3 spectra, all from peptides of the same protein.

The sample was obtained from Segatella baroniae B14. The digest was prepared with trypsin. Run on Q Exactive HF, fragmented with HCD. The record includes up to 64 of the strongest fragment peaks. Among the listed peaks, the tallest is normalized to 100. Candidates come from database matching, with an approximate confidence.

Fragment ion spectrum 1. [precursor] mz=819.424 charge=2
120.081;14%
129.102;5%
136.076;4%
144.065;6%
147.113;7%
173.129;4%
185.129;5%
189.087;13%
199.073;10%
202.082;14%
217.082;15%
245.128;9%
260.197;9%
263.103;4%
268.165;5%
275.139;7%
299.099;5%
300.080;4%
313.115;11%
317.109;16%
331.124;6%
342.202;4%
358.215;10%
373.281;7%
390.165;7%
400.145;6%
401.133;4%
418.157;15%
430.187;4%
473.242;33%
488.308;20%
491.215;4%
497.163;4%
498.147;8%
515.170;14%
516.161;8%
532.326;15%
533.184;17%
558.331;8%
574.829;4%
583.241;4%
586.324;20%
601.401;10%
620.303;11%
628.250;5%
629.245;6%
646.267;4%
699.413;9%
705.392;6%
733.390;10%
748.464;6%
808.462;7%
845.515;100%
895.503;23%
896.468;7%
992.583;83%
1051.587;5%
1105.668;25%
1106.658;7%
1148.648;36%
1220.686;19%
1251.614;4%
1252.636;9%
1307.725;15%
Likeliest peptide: DTNSDIFPFIDILK (99%)
Peak labels:
120.081;14% = immonium F
129.102;5% = y1-H2O
136.076;4% = none
144.065;6% = none
147.113;7% = y1
173.129;4% = none
185.129;5% = none
189.087;13% = a2
199.073;10% = b2-H2O
202.082;14% = internal-NS
217.082;15% = b2
245.128;9% = internal-FP
260.197;9% = y2
263.103;4% = none
268.165;5% = none
275.139;7% = none
299.099;5% = internal-NSD-H2O
300.080;4% = none
313.115;11% = b3-H2O
317.109;16% = internal-NSD
331.124;6% = b3
342.202;4% = internal-IDI
358.215;10% = internal-IFP
373.281;7% = y3
390.165;7% = a4
400.145;6% = b4-H2O
401.133;4% = b4-NH3
418.157;15% = b4
430.187;4% = none
473.242;33% = internal-DIFP
488.308;20% = y4
491.215;4% = none
497.163;4% = none
498.147;8% = none
515.170;14% = b5-H2O
516.161;8% = b5-NH3
532.326;15% = none
533.184;17% = b5
558.331;8% = none
574.829;4% = none
583.241;4% = none
586.324;20% = internal-PFIDI
601.401;10% = none
620.303;11% = none
628.250;5% = none
629.245;6% = b6-NH3
646.267;4% = b6
699.413;9% = internal-PFIDIL
705.392;6% = none
733.390;10% = none
748.464;6% = y6
808.462;7% = none
845.515;100% = y7
895.503;23% = none
896.468;7% = none
992.583;83% = y8
1051.587;5% = none
1105.668;25% = y9
1106.658;7% = none
1148.648;36% = none
1220.686;19% = y10
1251.614;4% = none
1252.636;9% = none
1307.725;15% = y11

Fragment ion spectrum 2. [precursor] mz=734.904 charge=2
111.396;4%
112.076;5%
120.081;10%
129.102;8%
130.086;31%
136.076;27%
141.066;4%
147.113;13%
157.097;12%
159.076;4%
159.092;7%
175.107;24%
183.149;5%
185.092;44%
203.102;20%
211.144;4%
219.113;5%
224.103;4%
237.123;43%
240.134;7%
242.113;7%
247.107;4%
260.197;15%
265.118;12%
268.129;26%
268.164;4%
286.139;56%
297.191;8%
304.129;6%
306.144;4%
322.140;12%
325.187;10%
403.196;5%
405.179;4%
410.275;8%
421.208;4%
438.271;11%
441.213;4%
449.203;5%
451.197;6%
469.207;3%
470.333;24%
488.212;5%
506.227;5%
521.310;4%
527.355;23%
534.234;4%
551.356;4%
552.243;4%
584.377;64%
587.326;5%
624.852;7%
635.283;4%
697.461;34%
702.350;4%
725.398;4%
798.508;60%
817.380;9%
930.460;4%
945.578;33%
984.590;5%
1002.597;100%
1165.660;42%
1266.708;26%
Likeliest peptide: TTTYGFTLGGPIIK (99%)
Peak labels:
111.396;4% = none
112.076;5% = none
120.081;10% = immonium F
129.102;8% = y1-H2O
130.086;31% = y1-NH3
136.076;27% = immonium Y
141.066;4% = none
147.113;13% = y1
157.097;12% = none
159.076;4% = none
159.092;7% = none
175.107;24% = a2
183.149;5% = internal-PI-CO
185.092;44% = b2-H2O
203.102;20% = b2
211.144;4% = internal-PI
219.113;5% = none
224.103;4% = none
237.123;43% = internal-TY-CO
240.134;7% = none
242.113;7% = none
247.107;4% = internal-TY-H2O
260.197;15% = y2
265.118;12% = internal-TY
268.129;26% = none
268.164;4% = internal-GPI
286.139;56% = b3-H2O
297.191;8% = none
304.129;6% = internal-TYG-H2O
306.144;4% = internal-GFT
322.140;12% = internal-TYG
325.187;10% = internal-LGGP
403.196;5% = none
405.179;4% = none
410.275;8% = none
421.208;4% = none
438.271;11% = none
441.213;4% = none
449.203;5% = b4-H2O
451.197;6% = none
469.207;3% = internal-TYGF
470.333;24% = y4
488.212;5% = none
506.227;5% = b5-H2O
521.310;4% = none
527.355;23% = y5
534.234;4% = none
551.356;4% = none
552.243;4% = none
584.377;64% = y6
587.326;5% = none
624.852;7% = y12-H2O 2+
635.283;4% = none
697.461;34% = y7
702.350;4% = none
725.398;4% = none
798.508;60% = y8
817.380;9% = none
930.460;4% = none
945.578;33% = y9
984.590;5% = y10-H2O
1002.597;100% = y10
1165.660;42% = y11
1266.708;26% = y12
Another precursor seems to contribute: YSDGDVYTGQWLDDIQNGR/3 at m/z 734.66, with y5 587.326, y6 702.350, y7 817.380, y8 930.460

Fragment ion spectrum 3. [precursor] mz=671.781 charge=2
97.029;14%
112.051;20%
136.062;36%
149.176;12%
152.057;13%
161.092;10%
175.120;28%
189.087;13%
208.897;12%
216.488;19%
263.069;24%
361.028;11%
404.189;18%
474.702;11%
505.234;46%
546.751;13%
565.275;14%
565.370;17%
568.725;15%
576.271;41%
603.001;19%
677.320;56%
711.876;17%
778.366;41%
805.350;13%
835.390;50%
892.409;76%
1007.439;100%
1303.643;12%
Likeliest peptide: TSM(ox)DGGTTATNDR (99%)
Peak labels:
97.029;14% = none
112.051;20% = none
136.062;36% = none
149.176;12% = none
152.057;13% = none
161.092;10% = a2
175.120;28% = y1
189.087;13% = b2
208.897;12% = none
216.488;19% = none
263.069;24% = internal-M(ox)D
361.028;11% = none
404.189;18% = y3
474.702;11% = none
505.234;46% = y4
546.751;13% = none
565.275;14% = none
565.370;17% = none
568.725;15% = y11-H2O 2+
576.271;41% = y5
603.001;19% = none
677.320;56% = y6
711.876;17% = none
778.366;41% = y7
805.350;13% = none
835.390;50% = y8
892.409;76% = y9
1007.439;100% = y10
1303.643;12% = none

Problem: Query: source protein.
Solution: OmpA-related protein (PBR_2166, D8DWT8).

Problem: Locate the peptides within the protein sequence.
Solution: TTTYGFTLGGPIIK (272-285), TSMDGGTTATNDR (391-403), DTNSDIFPFIDILK (453-466).

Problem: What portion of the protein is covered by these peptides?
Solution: Residues covered: 41; residues in the protein: 1089; coverage: 4%.